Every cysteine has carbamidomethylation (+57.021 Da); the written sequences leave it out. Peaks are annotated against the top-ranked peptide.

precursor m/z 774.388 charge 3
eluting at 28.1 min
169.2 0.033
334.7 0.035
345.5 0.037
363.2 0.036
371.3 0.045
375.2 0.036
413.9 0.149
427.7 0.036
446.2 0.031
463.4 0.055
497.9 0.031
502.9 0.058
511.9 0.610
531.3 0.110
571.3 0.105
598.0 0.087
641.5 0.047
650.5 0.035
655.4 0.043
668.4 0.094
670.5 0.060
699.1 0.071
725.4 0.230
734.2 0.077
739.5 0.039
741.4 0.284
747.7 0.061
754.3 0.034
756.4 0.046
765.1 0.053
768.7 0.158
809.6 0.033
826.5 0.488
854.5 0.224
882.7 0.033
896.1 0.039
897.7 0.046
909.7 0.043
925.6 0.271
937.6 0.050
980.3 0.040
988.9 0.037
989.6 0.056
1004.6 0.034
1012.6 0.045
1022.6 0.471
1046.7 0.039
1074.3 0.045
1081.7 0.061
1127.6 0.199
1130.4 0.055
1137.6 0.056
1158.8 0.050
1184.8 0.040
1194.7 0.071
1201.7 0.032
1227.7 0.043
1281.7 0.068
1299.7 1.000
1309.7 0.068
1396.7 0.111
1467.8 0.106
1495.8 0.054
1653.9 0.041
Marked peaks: 531.3 [y5]; 668.4 [y6]; 725.4 [y7]; 363.2 [y7^2]; 826.5 [y8]; 413.9 [y8^2]; 1022.6 [y10]; 511.9 [y10^2]; 1137.6 [y11]; 1194.7 [y12]; 598.0 [y12^2]; 1309.7 [y13]; 655.4 [y13^2]; 1467.8 [y15]; 571.3 [b5]; 670.5 [b6]; 741.4 [b7]; 854.5 [b8]; 1012.6 [b10]; 1127.6 [b11]; 1184.8 [b12]; 1299.7 [b13]; 1495.8 [b15]; 1653.9 [b17]; 896.1 [b18^2]; 1074.3 [b22^2]; 1004.6 [y10-18]; 1281.7 [b13-18]; 739.5 [b15-18^2]; 925.6 [y9 or b9]; 1396.7 [y14 or b14]; 768.7 [precursor-18^3]
Best match: LREGDVALASDGDPVTGHGELGR, firm
Chemical formula: C96H157N31O36; Matched intensity: 79%; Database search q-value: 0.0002; Observed mass: 2320.142 Da; Order not shown by the fragments: L1-D5, A9-S10, P14-V15, G19-G22

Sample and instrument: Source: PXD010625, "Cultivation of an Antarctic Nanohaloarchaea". The study cultivates the Antarctic nanohaloarchaeon Candidatus Nanohaloarchaeum antarcticus and shows it depends on the haloarchaeal host Halorubrum lacusprofundi. Proteomics of an enrichment co-culture rich in the nanohaloarchaeon assessed its metabolic pathways and the very large SPEARE protein. Protein from one culture was separated by gel electrophoresis into molecular-weight slices, and each slice was analysed. Sample conditions: run type: fraction series; organism: Candidatus Nanohaloarchaeum antarcticus with Halorubrum lacusprofundi (enrichment co-culture); material: cells (whole cell protein extract); extract: SDS-PAGE gel slice, in-gel trypsin digest; fraction: gel slice 95-175 kDa. The proteins were cleaved with trypsin. Recorded on Orbitrap Fusion Lumos. Fragment masses are of low resolution, good to about 0.5 m/z.